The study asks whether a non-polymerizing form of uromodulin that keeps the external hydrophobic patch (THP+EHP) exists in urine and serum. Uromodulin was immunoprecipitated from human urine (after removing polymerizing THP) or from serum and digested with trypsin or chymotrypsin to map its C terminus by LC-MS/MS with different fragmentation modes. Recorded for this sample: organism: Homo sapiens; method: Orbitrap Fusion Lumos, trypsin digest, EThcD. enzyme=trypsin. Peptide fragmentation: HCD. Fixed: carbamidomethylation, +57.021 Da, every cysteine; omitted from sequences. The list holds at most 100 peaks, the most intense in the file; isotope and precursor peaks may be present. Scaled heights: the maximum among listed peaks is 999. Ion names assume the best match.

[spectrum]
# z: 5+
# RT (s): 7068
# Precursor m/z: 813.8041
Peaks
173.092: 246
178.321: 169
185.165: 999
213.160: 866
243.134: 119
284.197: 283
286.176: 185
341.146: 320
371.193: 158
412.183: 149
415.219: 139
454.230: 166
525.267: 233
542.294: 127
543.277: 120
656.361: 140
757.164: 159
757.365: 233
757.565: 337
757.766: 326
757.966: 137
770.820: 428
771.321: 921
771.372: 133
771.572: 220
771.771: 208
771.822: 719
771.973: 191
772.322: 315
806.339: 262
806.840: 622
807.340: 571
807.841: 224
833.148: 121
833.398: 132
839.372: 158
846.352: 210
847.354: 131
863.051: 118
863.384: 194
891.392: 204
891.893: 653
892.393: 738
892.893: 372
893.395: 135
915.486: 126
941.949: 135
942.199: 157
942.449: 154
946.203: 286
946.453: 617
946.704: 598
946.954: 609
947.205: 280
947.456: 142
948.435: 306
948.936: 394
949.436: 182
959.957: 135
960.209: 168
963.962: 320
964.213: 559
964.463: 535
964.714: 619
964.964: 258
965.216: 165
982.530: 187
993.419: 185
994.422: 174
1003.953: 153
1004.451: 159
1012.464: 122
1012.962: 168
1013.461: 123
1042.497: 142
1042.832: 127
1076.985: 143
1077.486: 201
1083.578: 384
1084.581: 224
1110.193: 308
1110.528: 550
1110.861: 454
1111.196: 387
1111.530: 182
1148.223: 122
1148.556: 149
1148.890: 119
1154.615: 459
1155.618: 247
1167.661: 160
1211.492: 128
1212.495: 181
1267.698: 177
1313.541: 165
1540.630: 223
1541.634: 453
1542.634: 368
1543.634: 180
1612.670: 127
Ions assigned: 185.165 (a2); 213.160 (b2); 284.197 (b3); 341.146 (int(PDQ)); 412.183 (int(APDQ)); 454.230 (int(PDQI)); 542.294 (y9++); 757.164 (y32^5); 757.365 (y32^5 iso1); 757.565 (y32^5 iso2); 757.766 (y32^5 iso3); 771.372 (y33^5); 771.572 (y33^5 iso1); 771.771 (y33^5 iso2); 771.973 (y33^5 iso3); 982.530 (y8); 1083.578 (y9); 1084.581 (y9 iso1); 1110.193 (y28+++); 1110.528 (y28+++ iso1); 1110.861 (y28+++ iso2); 1111.196 (y28+++ iso3); 1154.615 (y10); 1155.618 (y10 iso1); 1267.698 (y11)
Possible peptides:
1. VIAPDQIGFCTSSKPDHYQYSFQQLATNTHQLLEK	fairly confident, 90%
Molecular formula: C181H274N48O57S | Monoisotopic mass: 4063.9738 Da | Measured neutral mass: 4063.984 Da
Another precursor seems to contribute: TAIEQLGIAPMTSMFSCGTHER, 3+, precursor 813.05. Ions: 173.092 (b2); 286.176 (b3); 415.219 (b4); 543.277 (b5); 656.361 (b6); 846.352 (y7); 993.419 (y8); 1211.492 (y10); 1540.630 (y13)